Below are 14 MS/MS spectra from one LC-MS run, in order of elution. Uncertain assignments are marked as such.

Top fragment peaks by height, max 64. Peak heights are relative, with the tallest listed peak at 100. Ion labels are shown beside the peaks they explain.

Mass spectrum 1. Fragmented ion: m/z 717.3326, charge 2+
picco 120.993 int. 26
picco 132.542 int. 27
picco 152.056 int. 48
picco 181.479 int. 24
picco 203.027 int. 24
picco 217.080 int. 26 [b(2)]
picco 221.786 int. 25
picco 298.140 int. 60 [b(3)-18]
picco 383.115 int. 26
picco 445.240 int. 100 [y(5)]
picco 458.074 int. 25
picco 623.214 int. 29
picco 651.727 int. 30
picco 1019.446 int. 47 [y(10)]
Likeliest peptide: DTVVDC[Carbamidomethyl]GIEPGGSK, probability 0.60

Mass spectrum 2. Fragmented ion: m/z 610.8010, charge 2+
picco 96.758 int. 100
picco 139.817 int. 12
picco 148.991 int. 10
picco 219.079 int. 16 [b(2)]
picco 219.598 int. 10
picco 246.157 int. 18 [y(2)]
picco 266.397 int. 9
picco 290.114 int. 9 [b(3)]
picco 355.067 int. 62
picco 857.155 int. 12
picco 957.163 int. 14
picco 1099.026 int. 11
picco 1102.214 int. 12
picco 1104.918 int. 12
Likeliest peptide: M[Oxidation]AAVITAEGDAR, probability 0.90
Elemental formula: C49H85N15O19S
Intensity explained: 14%
Cleavages seen: 3 of 11
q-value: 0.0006
Order taken from the database: M1-A2, V4-D10, A11-R12

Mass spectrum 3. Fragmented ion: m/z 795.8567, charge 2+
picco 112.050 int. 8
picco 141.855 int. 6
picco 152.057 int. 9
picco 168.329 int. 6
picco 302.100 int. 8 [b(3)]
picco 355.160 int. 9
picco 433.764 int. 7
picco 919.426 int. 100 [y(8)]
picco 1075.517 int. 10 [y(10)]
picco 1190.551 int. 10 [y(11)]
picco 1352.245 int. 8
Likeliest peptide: EGDVDGVPTSEC[Carbamidomethyl]AVR, probability 0.90
Elemental formula: C63H103N19O27S
Intensity explained: 71%
Cleavages seen: 4 of 14
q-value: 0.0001
Order taken from the database: E1-D3, G6-V7, P8-R15

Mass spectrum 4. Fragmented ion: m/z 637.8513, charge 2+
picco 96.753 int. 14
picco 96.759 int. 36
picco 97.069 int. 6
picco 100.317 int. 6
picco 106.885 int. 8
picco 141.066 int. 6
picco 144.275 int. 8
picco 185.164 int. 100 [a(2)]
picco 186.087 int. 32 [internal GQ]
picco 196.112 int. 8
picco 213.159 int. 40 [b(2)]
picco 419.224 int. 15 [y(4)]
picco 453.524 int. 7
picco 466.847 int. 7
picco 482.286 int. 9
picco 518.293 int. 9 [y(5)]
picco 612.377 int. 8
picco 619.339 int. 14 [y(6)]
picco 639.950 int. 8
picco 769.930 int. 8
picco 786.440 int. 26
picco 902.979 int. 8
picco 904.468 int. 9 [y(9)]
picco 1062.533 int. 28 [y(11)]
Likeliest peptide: VLGTGEVTVGQSK, probability 0.90
Elemental formula: C54H95N15O20
Intensity explained: 59%
Cleavages seen: 5 of 12
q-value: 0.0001
Order taken from the database: V1-L2, G3-T4, G5-V7, G10-K13

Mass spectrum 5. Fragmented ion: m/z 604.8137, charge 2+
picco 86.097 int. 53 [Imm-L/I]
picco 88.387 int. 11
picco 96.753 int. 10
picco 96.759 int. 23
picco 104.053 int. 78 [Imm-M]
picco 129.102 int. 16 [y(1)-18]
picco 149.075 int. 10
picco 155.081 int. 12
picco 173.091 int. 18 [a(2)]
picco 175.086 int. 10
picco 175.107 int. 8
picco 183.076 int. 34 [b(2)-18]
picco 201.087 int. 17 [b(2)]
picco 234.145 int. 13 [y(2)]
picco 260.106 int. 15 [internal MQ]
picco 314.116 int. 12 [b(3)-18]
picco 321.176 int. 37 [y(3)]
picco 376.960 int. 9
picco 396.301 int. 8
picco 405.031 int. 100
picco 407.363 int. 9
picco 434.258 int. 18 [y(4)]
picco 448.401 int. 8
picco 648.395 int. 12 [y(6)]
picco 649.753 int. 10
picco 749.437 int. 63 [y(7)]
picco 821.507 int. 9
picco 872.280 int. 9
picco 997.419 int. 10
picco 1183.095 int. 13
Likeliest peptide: EAMQTTIISSK, probability 0.99
Elemental formula: C50H89N13O19S
Intensity explained: 59%
Cleavages seen: 6 of 10
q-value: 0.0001
Order taken from the database: E1-A2, M3-Q4, T6-I7, S10-K11

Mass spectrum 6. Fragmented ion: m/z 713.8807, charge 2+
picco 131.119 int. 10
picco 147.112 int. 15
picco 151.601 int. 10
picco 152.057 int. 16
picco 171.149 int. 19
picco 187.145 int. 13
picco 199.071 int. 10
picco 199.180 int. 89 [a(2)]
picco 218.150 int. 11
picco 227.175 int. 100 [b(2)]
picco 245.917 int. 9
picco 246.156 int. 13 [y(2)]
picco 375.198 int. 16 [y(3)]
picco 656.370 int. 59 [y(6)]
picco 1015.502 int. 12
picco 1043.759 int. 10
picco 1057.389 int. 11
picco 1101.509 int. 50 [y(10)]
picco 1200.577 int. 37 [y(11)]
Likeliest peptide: LIVSDDQPAIEAR, probability 0.90
Elemental formula: C61H103N17O22
Intensity explained: 71%
Cleavages seen: 5 of 12
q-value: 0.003
Order taken from the database: S4-Q7, P8-I10, A12-R13

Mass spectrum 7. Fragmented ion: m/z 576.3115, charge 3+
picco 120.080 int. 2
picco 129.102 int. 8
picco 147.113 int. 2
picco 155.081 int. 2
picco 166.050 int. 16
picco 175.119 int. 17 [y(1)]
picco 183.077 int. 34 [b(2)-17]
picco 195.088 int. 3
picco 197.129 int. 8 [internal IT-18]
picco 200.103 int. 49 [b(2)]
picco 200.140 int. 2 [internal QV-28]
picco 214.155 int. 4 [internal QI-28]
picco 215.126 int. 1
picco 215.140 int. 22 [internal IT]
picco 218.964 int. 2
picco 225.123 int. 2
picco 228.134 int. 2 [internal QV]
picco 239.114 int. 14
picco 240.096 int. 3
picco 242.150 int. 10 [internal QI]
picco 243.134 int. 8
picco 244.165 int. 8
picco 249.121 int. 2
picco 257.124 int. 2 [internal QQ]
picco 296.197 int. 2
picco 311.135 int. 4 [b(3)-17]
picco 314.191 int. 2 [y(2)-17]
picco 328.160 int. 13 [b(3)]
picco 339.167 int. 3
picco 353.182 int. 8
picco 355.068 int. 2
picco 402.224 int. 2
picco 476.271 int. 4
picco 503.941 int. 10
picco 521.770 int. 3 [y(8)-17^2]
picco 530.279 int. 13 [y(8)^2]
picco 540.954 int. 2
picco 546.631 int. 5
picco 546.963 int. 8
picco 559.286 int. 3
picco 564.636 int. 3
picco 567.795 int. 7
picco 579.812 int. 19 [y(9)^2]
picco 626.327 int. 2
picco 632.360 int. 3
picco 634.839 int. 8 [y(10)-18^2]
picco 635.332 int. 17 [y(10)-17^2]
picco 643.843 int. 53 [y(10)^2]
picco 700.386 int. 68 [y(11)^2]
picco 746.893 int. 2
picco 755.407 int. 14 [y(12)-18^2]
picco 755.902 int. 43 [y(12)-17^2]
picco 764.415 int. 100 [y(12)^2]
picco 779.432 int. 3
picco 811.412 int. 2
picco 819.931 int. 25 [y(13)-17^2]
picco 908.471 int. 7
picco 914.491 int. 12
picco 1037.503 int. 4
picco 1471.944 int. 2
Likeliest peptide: AQQIQVQEQEITRR, probability 0.90
Elemental formula: C71H123N25O25
Intensity explained: 76%
Cleavages seen: 6 of 13
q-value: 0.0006
Order taken from the database: A1-Q2, Q7-R13
Another precursor seems to contribute: IEEFGVTVEK (2+, m/z 575.80): 147.113 y(1); 243.134 b(2); 476.271 y(4); 632.360 y(6); 779.432 y(7); 908.471 y(8)

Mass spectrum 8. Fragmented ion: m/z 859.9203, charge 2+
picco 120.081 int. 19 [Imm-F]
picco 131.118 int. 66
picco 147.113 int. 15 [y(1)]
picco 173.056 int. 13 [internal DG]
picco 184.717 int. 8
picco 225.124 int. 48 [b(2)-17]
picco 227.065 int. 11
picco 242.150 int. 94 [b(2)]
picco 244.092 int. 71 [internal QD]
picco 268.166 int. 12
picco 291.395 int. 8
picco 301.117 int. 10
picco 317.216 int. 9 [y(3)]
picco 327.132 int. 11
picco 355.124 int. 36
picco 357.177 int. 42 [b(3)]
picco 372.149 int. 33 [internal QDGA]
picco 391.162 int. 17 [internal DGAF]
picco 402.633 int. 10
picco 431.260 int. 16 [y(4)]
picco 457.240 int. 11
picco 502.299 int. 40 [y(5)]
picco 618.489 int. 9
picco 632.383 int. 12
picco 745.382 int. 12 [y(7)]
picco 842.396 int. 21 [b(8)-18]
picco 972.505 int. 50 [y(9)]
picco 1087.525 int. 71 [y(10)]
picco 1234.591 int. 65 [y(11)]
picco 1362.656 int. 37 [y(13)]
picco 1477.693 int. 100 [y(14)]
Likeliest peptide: IQDGAFDINNEANGIK, probability 0.99
Elemental formula: C73H115N21O27
Intensity explained: 79%
Cleavages seen: 10 of 15
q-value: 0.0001
Order taken from the database: I1-Q2, G4-A5, I8-N9, N10-E11, G14-I15

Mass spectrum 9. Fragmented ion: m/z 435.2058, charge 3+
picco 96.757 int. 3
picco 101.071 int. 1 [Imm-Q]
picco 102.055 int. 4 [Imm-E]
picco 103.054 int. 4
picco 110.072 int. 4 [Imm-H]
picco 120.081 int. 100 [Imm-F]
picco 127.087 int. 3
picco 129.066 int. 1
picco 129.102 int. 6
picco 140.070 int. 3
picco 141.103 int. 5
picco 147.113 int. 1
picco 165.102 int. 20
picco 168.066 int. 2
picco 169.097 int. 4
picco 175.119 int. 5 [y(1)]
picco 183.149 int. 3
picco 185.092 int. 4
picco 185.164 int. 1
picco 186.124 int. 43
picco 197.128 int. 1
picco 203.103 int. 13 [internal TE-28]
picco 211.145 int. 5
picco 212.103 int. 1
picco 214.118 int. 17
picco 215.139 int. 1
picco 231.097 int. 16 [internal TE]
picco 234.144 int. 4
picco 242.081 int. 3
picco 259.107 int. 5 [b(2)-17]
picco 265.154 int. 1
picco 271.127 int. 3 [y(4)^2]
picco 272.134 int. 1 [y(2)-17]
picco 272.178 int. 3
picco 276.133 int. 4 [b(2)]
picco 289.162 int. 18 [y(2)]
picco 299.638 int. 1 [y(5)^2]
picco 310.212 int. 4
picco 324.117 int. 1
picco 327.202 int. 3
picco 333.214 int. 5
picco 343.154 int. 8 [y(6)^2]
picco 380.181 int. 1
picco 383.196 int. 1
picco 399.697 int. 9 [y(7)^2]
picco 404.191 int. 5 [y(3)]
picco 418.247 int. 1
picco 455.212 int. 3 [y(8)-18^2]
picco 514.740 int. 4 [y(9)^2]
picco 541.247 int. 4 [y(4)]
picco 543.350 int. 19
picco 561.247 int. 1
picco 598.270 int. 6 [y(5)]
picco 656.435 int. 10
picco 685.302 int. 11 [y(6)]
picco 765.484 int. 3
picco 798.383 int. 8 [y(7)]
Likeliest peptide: FQTELSGHDNR, probability 0.99
Elemental formula: C54H82N18O20
Intensity explained: 55%
Cleavages seen: 8 of 10
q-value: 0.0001
Order taken from the database: F1-Q2, T3-E4
Another precursor seems to contribute: NVIPLVSK (2+, m/z 435.28): 147.113 y(1); 214.118 b(2); 234.144 y(2); 327.202 b(3); 333.214 y(3); 543.350 y(5); 656.435 y(6)

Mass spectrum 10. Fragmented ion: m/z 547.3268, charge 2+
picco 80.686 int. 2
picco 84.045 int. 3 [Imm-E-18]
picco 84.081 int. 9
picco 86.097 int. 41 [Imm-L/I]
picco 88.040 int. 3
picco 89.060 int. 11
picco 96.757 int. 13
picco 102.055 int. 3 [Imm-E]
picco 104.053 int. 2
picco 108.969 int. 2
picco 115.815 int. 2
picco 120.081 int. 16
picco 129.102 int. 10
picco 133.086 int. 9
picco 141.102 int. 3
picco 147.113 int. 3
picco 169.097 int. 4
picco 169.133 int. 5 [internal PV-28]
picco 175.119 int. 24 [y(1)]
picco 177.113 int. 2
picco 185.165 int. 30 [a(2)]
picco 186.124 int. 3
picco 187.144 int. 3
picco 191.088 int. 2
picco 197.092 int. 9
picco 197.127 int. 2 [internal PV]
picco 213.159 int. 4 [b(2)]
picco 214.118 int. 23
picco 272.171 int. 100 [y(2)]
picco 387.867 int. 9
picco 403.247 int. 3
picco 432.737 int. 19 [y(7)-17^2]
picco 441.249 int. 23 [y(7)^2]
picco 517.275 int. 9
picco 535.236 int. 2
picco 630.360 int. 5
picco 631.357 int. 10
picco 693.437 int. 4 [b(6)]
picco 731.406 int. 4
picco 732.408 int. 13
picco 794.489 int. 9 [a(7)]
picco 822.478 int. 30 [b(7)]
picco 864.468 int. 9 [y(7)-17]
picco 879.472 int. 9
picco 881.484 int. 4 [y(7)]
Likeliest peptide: VLPVQREPR, probability 0.98
Elemental formula: C48H84N16O13
Intensity explained: 62%
Cleavages seen: 4 of 8
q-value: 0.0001
Order taken from the database: V1-L2, P3-R6

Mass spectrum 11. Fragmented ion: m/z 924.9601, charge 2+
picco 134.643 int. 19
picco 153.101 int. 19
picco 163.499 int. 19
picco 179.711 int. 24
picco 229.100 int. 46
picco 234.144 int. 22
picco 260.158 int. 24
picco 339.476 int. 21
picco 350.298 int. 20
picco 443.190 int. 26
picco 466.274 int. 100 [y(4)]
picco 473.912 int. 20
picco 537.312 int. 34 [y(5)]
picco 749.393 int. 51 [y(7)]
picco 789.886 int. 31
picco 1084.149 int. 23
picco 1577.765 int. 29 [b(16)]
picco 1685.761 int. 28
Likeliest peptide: ASIPMVDTGDIPDAPPPR, probability 0.60

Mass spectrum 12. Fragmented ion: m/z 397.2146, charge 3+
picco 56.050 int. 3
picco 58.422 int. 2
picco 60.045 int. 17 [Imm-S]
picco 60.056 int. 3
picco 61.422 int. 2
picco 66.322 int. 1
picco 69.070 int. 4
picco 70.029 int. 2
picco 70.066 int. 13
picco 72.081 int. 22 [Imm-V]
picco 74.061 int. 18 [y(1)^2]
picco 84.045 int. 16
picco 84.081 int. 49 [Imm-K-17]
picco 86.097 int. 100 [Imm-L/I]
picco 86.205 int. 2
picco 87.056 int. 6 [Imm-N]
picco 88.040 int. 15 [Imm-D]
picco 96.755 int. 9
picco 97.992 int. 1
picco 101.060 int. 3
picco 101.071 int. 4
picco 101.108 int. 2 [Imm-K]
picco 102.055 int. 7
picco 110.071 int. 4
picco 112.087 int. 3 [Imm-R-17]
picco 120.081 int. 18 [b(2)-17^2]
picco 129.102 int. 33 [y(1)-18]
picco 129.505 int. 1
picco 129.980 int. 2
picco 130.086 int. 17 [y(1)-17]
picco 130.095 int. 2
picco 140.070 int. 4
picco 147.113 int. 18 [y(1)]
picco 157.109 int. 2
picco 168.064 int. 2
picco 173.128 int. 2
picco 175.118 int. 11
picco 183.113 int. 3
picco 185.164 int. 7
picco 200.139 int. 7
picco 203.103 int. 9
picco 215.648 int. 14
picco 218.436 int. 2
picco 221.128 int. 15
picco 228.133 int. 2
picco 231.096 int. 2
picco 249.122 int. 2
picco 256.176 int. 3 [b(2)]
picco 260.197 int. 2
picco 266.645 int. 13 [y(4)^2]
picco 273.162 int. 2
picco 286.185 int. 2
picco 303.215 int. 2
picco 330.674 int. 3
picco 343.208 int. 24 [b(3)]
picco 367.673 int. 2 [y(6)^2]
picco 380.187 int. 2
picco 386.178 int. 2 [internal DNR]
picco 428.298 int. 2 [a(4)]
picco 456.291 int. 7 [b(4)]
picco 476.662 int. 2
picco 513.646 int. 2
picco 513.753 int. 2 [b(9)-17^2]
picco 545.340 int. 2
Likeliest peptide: RVSISDNRDK, probability 0.85
Elemental formula: C47H84N18O18
Intensity explained: 68%
Cleavages seen: 5 of 9
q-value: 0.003
Order taken from the database: R1-V2, S5-D6, N7-D9

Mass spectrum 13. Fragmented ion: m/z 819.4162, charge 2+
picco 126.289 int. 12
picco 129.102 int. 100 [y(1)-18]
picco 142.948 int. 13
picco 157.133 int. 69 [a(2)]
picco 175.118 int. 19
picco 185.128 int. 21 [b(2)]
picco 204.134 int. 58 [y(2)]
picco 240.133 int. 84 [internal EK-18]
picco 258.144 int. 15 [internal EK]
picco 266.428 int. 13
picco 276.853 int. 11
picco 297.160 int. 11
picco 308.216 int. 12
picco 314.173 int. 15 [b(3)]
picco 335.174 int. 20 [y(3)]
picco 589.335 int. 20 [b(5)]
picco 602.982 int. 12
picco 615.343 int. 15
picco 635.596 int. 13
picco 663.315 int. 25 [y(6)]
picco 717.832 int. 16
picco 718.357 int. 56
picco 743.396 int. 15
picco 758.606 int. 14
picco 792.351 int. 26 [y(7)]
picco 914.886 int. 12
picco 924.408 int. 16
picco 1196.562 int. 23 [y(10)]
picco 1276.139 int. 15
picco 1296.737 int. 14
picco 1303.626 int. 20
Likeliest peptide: AIEKFEKEAQEMGK, probability 0.99
Elemental formula: C71H116N18O24S
Intensity explained: 60%
Cleavages seen: 8 of 13
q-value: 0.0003
Order taken from the database: A1-I2, E6-K7, A9-E11, G13-K14

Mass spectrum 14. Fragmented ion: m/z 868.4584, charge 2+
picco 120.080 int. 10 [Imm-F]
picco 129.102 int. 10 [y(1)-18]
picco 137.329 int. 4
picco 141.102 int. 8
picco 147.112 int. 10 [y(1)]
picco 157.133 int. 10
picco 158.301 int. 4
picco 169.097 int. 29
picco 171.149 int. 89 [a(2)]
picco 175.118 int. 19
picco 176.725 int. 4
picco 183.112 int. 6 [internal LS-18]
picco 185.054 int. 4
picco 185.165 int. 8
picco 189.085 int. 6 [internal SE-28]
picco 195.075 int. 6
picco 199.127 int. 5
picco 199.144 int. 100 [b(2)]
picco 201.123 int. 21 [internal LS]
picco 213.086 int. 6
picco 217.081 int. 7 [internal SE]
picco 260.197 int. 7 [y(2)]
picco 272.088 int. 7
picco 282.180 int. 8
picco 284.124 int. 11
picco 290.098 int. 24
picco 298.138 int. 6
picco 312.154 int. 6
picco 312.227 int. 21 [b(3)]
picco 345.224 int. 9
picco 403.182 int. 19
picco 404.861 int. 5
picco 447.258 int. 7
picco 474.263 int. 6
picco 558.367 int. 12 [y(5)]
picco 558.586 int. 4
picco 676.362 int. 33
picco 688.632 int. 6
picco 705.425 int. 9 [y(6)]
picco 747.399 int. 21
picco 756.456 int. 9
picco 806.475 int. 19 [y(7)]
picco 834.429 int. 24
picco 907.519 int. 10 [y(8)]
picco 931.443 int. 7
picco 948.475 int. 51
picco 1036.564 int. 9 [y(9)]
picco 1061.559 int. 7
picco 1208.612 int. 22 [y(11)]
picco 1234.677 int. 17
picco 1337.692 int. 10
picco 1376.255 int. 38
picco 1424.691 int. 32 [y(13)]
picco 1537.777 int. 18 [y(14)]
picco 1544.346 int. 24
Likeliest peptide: VVLSEGDETTFNALLK, probability 0.99
Elemental formula: C77H126N18O27
Intensity explained: 47%
Cleavages seen: 10 of 15
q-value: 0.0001
Order taken from the database: S4-E5, G6-D7, N12-L14

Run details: The sample originates from Trichoplax sp. H2. Sample details: material: whole animals. The proteins had been digested by trypsin. Spectra from Q Exactive, fragmentation method HCD.